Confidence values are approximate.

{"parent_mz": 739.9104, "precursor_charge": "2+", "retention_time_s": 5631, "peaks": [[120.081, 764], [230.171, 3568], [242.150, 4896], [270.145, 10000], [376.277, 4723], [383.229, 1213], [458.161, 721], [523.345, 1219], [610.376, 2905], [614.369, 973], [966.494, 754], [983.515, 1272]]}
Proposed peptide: [+42.0106]-AGVLIQNMSFK[+229.1629]
Certainty: very high
Runners-up: n/a
Bond coverage: 6 of 10
Taxon: Danio rerio
Observed mass: 1477.806 Da
Stretches of unproven order: A1-V3, Q6-M8
Peak annotations: 376.277 = y1, 523.345 = y2, 610.376 = y3, 983.515 = y6, 270.145 = b3, 383.229 = b4, 966.494 = y6-NH3, 242.150 = a3, 120.081 = imm F, 230.171 = whole tag

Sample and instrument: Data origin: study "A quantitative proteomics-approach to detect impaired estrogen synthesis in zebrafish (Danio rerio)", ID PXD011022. This one is from Danio rerio. The enzyme used for digestion was trypsin. The measurements were made on Q Exactive.